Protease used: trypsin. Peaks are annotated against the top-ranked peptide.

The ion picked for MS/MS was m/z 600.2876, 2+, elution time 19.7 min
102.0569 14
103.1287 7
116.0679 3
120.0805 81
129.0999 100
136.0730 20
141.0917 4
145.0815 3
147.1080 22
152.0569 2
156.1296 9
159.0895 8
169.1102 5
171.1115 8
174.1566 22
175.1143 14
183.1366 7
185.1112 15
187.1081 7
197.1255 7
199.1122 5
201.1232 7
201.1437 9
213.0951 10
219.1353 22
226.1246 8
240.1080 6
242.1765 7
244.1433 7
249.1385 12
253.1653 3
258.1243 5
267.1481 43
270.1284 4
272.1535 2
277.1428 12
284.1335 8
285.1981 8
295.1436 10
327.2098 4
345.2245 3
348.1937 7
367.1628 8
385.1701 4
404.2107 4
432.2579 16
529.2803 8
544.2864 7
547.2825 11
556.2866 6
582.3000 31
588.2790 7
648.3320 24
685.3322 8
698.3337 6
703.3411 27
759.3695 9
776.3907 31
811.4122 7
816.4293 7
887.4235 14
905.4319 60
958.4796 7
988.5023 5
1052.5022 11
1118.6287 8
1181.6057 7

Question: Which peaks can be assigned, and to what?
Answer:
345.2245,y3 +GLR
432.2579,y4 +S
547.2825,y5 +D
648.3320,y6 +T
776.3907,y7 +Q
905.4319,y8 +E
1052.5022,y9 +F
295.1436,b2 +FF
759.3695,y7-NH3
887.4235,y8-H2O
267.1481,a2
120.0805,imm F

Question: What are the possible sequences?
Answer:
#1 FFEQTDSGLR 99%

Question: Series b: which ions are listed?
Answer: b2.

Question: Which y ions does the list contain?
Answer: y3, y4, y5, y6, y7, y8 and y9.

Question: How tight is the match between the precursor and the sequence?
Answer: Theoretical m/z 600.2882; mass error -1.0 ppm.